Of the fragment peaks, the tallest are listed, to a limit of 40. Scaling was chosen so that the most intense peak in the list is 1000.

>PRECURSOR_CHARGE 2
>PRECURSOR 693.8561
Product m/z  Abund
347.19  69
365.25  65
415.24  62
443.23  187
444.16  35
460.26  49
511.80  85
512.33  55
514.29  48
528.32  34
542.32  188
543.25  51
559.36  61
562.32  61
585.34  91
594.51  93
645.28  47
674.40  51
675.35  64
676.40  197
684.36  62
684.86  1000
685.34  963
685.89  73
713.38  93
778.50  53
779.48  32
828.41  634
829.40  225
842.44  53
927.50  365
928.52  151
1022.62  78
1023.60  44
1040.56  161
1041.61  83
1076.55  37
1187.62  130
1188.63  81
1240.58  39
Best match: QAFLVDQGYAFK
Confidence: almost certain
Alternatives: none found
Calculated monoisotopic mass: 1385.6980 Da
Error: -0.2 ppm
Protein match: General transcription and DNA repair factor IIH helicase/translocase subunit XPB/SSL2 (SSL2, Q00578)
Protein positions: 723-734
Protein's organism: Saccharomyces cerevisiae
Neutral mass: 1385.698 Da
Peak annotations: y3 (365.25), b4-NH3 (443.23), b4-NH3 13C (444.16), b4 (460.26), y9-H2O^2 (511.80), y4 (528.32), b5-NH3 (542.32), b5-NH3 13C (543.25), b5 (559.36), y5 (585.34), y10^2 (594.51), b6 (674.40), p-H2O^2 (684.86), y6 (713.38), y7 (828.41), y7 13C (829.40), b8-NH3 (842.44), y8 (927.50), y8 13C (928.52), y9 (1040.56), y9 13C (1041.61), b10-NH3 (1076.55), y10 (1187.62), y10 13C (1188.63), b11 (1240.58)

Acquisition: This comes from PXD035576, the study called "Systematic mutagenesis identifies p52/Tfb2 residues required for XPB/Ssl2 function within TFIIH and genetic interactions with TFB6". The sample derives from Saccharomyces cerevisiae. Protease: trypsin. Spectra from Orbitrap Eclipse. Fragments were measured at unit resolution, so match them within 0.5 m/z.